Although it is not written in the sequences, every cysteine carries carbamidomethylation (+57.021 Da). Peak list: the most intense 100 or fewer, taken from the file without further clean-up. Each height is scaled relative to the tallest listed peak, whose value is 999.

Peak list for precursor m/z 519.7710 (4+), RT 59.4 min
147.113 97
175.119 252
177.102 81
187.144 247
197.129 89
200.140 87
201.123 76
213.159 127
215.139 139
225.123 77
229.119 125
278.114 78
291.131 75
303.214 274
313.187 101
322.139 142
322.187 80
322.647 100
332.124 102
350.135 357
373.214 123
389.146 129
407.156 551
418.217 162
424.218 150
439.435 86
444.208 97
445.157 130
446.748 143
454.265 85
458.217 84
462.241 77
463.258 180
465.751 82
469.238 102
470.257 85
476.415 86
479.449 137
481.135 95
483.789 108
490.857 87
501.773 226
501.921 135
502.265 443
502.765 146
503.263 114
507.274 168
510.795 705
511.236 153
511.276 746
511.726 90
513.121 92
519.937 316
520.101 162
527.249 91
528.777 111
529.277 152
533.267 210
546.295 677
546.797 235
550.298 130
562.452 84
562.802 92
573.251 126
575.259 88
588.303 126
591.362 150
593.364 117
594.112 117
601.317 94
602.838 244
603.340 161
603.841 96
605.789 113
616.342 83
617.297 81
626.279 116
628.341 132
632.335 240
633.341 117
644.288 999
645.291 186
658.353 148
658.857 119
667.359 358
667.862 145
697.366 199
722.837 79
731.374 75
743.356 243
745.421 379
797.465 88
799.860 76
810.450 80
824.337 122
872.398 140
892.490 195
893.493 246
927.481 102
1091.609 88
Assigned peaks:
mz,ion
175.12,y1
303.21,y2
533.27,y4
632.34,y5
745.42,y6
373.21,y6^2+
892.49,y7
446.75,y7^2+
546.30,y9^2+
602.84,y10^2+
667.36,y11^2+
200.14,b2
444.21,b4
573.25,b5
644.29,b6
322.65,b6^2+
743.36,b7
872.40,b8
501.77,y8-H2O^2+
502.27,y8-NH3^2+
658.35,y11-H2O^2+
626.28,b6-H2O
313.19,internal-LAQ
445.16,internal-DEEA
502.77,y8-NH3^2+ isotope
503.26,y8-NH3^2+ 2nd isotope
546.80,y9^2+ isotope
603.34,y10^2+ isotope
603.84,y10^2+ 2nd isotope
633.34,y5 isotope
645.29,b6 isotope
658.86,y11-H2O^2+ isotope
667.86,y11^2+ isotope
Suggested sequence: AKDEEAVELAQFLVDDKR - 99%
Molecular formula: C90H146N24O32; Calculated monoisotopic mass: 2075.0535 Da; Matched intensity: 43%; Bonds covered: 13 of 17; From protein: Bromodomain-containing protein (TGME49_263580, S8F505); Observed mass: 2075.055 Da; Residues whose order the peaks leave open: A1-K2, D3-E4, A10-Q11

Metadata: Derived from Toxoplasma gondii ME49. Sample details: extract: streptavidin enrichment of biotinylated proteins, in-gel tryptic digest. Protease for the digest: trypsin.